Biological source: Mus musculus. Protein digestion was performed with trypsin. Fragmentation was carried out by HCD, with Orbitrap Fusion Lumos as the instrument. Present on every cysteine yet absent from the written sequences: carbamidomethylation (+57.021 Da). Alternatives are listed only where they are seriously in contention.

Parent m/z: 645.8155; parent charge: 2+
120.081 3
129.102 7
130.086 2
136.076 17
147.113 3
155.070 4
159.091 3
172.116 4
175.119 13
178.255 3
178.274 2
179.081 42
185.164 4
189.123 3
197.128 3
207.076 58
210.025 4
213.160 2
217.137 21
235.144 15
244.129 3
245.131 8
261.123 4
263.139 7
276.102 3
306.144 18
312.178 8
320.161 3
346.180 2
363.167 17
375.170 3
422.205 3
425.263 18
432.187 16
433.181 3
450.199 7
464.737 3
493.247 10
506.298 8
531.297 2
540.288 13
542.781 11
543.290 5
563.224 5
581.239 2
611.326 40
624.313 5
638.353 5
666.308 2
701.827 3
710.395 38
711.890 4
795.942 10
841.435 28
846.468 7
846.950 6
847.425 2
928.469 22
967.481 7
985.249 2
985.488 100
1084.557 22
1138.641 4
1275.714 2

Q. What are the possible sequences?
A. [Carbamyl]-YVGSMVADIHR
Confidence: 0.90

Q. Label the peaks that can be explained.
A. 175.119: y1 +R | 312.178: y2 +H | 425.263: y3 +I | 540.288: y4 +D | 611.326: y5 +A | 710.395: y6 +V | 841.435: y7 +M | 928.469: y8 +S | 464.737: y8++ | 985.488: y9 +G | 493.247: y9++ | 1084.557: y10 +V | 542.781: y10++ | 207.076: b1 +[Carbamyl]-Y | 306.144: b2 +V | 363.167: b3 +G | 450.199: b4 +S | 581.239: b5 +M | 967.481: y9-H2O | 432.187: b4-H2O | 563.224: b5-H2O | 179.081: a1 | 422.205: a4 | 244.129: int(VGS) | 276.102: int(GSM) | 375.170: int(VGSM) | 136.076: imm Y